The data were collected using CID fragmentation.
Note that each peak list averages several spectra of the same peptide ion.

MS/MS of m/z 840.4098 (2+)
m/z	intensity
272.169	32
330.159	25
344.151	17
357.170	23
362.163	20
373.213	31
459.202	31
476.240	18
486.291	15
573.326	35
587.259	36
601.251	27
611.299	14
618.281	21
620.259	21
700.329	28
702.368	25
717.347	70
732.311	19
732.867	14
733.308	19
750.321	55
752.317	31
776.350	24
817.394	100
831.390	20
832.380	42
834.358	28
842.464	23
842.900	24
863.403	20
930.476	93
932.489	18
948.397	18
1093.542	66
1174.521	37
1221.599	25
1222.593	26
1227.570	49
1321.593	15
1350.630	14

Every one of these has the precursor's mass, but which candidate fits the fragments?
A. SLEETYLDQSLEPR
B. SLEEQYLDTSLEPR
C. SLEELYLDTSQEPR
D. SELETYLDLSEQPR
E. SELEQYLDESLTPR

Which one? E, SELEQYLDESLTPR.

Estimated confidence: secure
Fragment annotation:
| m/z | ion |
|---|---|
| 272.169 | y2 |
| 330.159 | b3 |
| 373.213 | y3 |
| 459.202 | b4 |
| 486.291 | y4 |
| 573.326 | y5 |
| 587.259 | b5 |
| 611.299 | y10 2+ |
| 702.368 | y6 |
| 732.311 | b6-H2O |
| 750.321 | b6 |
| 817.394 | y7 |
| 831.390 | precursor-H2O 2+ |
| 863.403 | b7 |
| 930.476 | y8 |
| 1093.542 | y9 |
| 1221.599 | y10 |
| 1222.593 | y10 isotope |
| 1350.630 | y11 |